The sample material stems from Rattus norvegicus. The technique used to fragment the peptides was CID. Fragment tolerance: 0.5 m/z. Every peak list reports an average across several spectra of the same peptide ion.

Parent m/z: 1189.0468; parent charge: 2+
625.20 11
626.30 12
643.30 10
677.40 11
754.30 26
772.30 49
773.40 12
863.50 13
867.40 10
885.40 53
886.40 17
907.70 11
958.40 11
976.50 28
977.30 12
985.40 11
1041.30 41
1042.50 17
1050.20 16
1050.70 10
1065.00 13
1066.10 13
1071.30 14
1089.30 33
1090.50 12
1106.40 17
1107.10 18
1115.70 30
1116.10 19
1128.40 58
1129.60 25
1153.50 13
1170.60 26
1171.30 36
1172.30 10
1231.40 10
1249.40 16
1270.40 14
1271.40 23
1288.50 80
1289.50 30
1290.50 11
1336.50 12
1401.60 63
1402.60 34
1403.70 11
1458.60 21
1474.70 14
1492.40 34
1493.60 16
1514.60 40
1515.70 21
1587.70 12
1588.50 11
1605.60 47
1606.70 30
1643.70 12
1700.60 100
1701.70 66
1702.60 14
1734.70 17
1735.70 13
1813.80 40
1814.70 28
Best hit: YDEGVIGELLC[Carbamidomethyl]SGVIEQHETE (99%)
Chemical formula: C101H157N25O39S
Monoisotopic mass: 2376.0791 Da
Residues whose order the peaks leave open: Y1-D2, G4-V5, G13-V14, Q17-E19
Peak assignments:
625.20 → y5-H2O
643.30 → y5
677.40 → b6
772.30 → y6
773.40 → y6 isotope
863.50 → b8
885.40 → y7
886.40 → y7 isotope
958.40 → b9-H2O
976.50 → b9
985.40 → y18++
1041.30 → y9
1042.50 → y9 isotope
1050.20 → y19++
1065.00 → b19++
1071.30 → b10-H2O
1089.30 → b10
1090.50 → b10 isotope
1115.70 → b20++
1128.40 → y10
1129.60 → y10 isotope
1231.40 → b11-H2O
1249.40 → b11
1270.40 → y11-H2O
1271.40 → y11-NH3
1288.50 → y11
1289.50 → y11 isotope
1336.50 → b12
1401.60 → y12
1402.60 → y12 isotope
1474.70 → b14-H2O
1492.40 → b14
1493.60 → b14 isotope
1514.60 → y13
1515.70 → y13 isotope
1587.70 → b15-H2O
1588.50 → b15-H2O isotope
1605.60 → b15
1606.70 → b15 isotope
1643.70 → y14
1700.60 → y15
1701.70 → y15 isotope
1734.70 → b16
1735.70 → b16 isotope
1813.80 → y16
1814.70 → y16 isotope